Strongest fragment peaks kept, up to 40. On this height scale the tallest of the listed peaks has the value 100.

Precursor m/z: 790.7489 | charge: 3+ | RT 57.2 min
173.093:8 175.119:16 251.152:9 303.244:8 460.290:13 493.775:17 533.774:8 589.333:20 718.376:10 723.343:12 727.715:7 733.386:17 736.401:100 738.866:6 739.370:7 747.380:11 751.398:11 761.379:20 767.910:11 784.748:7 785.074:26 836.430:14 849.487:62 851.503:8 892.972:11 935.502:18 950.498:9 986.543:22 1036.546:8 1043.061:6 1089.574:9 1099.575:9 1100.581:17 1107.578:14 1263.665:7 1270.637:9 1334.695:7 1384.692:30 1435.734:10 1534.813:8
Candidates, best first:
1. TANK(prop)DHLVTAYNHLFETK(prop)R (prob. 90%)
Modifications: propionylation on K4 and propionylation on K18 | Formula: C106H164N30O32 | Monoisotopic mass: 2369.2128 Da | Mass error: +5.1 ppm | Share of listed intensity explained: 88% | Bonds covered: 15 of 18 | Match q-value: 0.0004 | From protein: Peptidyl-prolyl cis-trans isomerase FKBP3 (FKBP3, Q00688) | Precursor neutral mass: 2369.225 Da | Residues whose order the peaks leave open: T1-A2, N3-K4, T17-K18
Matched peaks: 175.119 -> y1 | 460.290 -> y3 | 589.333 -> y4 | 736.401 -> y5 | 849.487 -> y6 | 986.543 -> y7 | 493.775 -> y7^2+ | 1100.581 -> y8 | 1263.665 -> y9 | 1334.695 -> y10 | 1435.734 -> y11 | 718.376 -> y11^2+ | 1534.813 -> y12 | 767.910 -> y12^2+ | 892.972 -> y14^2+ | 950.498 -> y15^2+ | 1099.575 -> y17^2+ | 733.386 -> y17^3+ | 173.093 -> b2 | 723.343 -> b6 | 836.430 -> b7 | 935.502 -> b8 | 1036.546 -> b9 | 1107.578 -> b10 | 1270.637 -> b11 | 1384.692 -> b12 | 761.379 -> b13^2+ | 1089.574 -> b10-18 | 784.748 -> p-18^3+ | 785.074 -> p-17^3+ | 251.152 -> int. HL

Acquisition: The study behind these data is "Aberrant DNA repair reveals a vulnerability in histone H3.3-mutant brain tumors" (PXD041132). Material from Homo sapiens was analysed. The proteins were cleaved with trypsin. Spectra were recorded on Q Exactive HF using HCD fragmentation.